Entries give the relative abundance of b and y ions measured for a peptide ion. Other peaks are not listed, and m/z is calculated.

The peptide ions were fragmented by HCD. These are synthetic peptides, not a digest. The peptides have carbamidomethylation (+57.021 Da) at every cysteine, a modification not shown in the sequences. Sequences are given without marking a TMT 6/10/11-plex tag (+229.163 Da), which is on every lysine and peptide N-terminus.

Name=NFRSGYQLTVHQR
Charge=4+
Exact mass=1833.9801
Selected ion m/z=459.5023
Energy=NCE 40
m/z;abundance;annotation
175.119;100;y1
220.622;24;y3^2
270.156;3;y4^2
303.178;27;y2
324.195;8;b3^2
344.213;7;b1
367.711;4;b4^2
396.222;26;b5^2
440.236;50;y3
477.753;39;b6^2
491.282;6;b2
539.305;23;y4
541.783;70;b7^2
598.325;8;b8^2
640.353;31;y5
648.849;4;b9^2
734.415;3;b4
746.394;4;y12^2
753.437;5;y6
791.436;4;b5
954.500;6;b6
1082.558;7;b7

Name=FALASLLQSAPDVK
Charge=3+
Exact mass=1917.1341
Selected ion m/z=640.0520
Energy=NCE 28
m/z;abundance;annotation
344.216;30;y4^2
376.276;10;y1
379.734;4;y5^2
475.344;13;y2
590.371;7;y3
687.424;100;y4
719.429;13;b5
758.461;8;y5
832.513;34;b6
845.493;12;y6
945.597;26;b7
1073.656;4;b8
1231.725;6;b10

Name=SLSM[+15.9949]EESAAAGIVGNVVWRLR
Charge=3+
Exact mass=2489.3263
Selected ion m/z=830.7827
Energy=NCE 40
m/z;abundance;annotation
175.119;100;y1
288.203;26;y2
317.202;64;b1
430.286;60;b2
444.304;20;y3
500.296;11;y8^2
517.318;61;b3
549.830;30;y9^2
606.372;12;y10^2
630.383;17;y4
634.883;27;y11^2
664.354;42;b4
670.401;20;y12^2
705.920;12;y13^2
741.439;22;y14^2
784.955;41;y15^2
793.396;41;b5
828.520;16;y6
849.476;36;y16^2
913.997;17;y17^2
922.439;17;b6
999.585;73;y8
1009.471;10;b7
1080.508;18;b8
1087.573;45;y20^2
1098.653;50;y9
1151.545;9;b9
1158.615;28;b20^2
1211.737;9;y10
1222.582;9;b10
1268.759;25;y11
1279.604;9;b11
1339.796;22;y12

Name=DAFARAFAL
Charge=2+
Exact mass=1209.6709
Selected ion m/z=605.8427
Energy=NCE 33
m/z;abundance;annotation
345.197;100;b1
395.724;100;b5^2
504.777;50;b7^2
540.295;100;b8^2
563.303;50;b3
866.488;100;y8

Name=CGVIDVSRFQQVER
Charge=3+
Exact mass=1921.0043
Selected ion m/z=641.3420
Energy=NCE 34
m/z;abundance;annotation
175.119;30;y1
304.162;2;y2
390.201;5;b1
403.230;3;y3
447.222;4;b2
525.278;2;y8^2
531.289;4;y4
546.291;17;b3
558.805;6;b8^2
574.812;100;y9^2
632.339;3;b9^2
659.375;9;b4
688.868;2;y11^2
696.369;7;b10^2
760.398;11;b11^2
766.913;6;y13^2
774.402;41;b5
806.416;8;y6
809.932;8;b12^2
873.470;2;b6
874.454;17;b13^2